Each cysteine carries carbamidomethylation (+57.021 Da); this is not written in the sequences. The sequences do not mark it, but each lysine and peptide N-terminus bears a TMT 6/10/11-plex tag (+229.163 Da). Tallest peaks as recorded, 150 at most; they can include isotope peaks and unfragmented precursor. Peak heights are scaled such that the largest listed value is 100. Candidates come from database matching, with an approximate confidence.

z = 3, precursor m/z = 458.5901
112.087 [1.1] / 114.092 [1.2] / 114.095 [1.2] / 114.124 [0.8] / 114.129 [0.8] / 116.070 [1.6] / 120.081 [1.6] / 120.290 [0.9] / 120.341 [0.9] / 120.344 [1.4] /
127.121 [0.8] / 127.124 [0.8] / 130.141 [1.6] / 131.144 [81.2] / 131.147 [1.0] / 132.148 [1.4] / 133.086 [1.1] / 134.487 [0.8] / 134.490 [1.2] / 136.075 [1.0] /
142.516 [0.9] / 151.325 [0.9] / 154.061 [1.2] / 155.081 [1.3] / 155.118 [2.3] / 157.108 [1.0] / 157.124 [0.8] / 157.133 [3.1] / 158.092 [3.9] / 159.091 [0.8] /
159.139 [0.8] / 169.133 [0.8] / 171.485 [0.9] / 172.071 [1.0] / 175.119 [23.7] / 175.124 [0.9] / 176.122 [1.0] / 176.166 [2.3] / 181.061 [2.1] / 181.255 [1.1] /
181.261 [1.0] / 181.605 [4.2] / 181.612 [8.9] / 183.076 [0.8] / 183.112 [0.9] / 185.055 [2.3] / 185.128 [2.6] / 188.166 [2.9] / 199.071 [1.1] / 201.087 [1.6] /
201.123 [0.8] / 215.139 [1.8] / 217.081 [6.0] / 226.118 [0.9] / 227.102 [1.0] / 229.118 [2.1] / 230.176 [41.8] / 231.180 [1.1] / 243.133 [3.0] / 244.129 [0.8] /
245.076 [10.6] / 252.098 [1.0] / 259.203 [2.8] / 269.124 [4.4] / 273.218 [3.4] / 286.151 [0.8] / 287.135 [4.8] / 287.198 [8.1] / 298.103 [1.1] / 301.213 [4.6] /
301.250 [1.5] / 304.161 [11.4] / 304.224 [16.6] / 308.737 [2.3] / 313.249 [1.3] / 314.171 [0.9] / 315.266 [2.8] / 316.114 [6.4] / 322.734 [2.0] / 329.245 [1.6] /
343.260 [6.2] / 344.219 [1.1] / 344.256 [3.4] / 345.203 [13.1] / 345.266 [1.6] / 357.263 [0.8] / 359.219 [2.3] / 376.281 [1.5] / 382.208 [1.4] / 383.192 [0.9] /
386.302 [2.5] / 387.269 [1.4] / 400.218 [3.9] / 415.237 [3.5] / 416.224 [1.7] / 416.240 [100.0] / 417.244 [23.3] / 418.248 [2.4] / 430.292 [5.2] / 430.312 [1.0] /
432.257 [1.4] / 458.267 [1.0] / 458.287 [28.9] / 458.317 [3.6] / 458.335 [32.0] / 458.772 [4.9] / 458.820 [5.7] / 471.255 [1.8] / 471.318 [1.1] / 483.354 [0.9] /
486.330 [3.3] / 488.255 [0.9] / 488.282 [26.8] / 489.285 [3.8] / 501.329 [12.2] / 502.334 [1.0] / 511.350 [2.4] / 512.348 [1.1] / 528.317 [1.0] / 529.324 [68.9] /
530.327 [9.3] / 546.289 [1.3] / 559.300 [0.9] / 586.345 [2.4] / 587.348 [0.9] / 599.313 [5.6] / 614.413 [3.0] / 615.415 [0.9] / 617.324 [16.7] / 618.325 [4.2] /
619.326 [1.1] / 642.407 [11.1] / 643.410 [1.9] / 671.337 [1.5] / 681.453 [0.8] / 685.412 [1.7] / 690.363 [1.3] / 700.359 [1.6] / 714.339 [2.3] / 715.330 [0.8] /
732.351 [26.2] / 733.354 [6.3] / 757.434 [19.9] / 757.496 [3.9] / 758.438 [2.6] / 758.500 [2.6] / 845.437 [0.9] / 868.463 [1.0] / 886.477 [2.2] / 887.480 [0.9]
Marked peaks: imm R-NH3 = 112.087, reporter = 127.121, reporter = 127.124, reporter = 130.141, reporter = 131.144, reporter = 131.147, reporter M+1 = 132.148, y1-H2O = 157.108, int AL-CO = 157.133, y1-NH3 = 158.092, y1 = 175.119, y1 M+1 = 176.122, int EA-H2O = 183.076, int AL = 185.128, int EA = 201.087, int DL-CO = 201.123, int LE-CO = 215.139, int DE-CO = 217.081, int DL = 229.118, int LE = 243.133, int DE = 245.076, a1 = 273.218, y2-H2O = 286.151, y2-NH3 = 287.135, int DEA-H2O = 298.103, b1 = 301.213, y2 = 304.161, int EAL = 314.171, int DEA = 316.114, y3-NH3 = 400.218, b2 = 416.240, b2 M+1 = 417.244, b2 M+2 = 418.248, y4-NH3 = 471.255, y4 = 488.282, y4 M+1 = 489.285, a3 = 501.329, a3 M+1 = 502.334, b3 = 529.324, b3 M+1 = 530.327, y5-H2O = 599.313, a4 = 614.413, a4 M+1 = 615.415, y5 = 617.324, y5 M+1 = 618.325, y5 M+2 = 619.326, b4 = 642.407, b4 M+1 = 643.410, y6-H2O = 714.339, y6-NH3 = 715.330, y6 = 732.351, y6 M+1 = 733.354, b5 = 757.434, b5 M+1 = 758.438, y7 = 845.437, b6-H2O = 868.463, b6 = 886.477, b6 M+1 = 887.480
ID: ADLLDEALER
Certainty: 99%
Modified residues: only the fixed ones; Calculated mass: 1372.7401 Da; Error: +6.1 ppm; Cleavages seen: 8 of 9; Species: Escherichia coli; Measured neutral mass: 1372.748 Da

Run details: Species of origin: Escherichia coli. The sample: strain: DH5-alpha; material: cell lysate digest; medium: LB broth. Proteolytic enzyme: trypsin. Mass spectrometer: Orbitrap Fusion. Fragmentation method: HCD.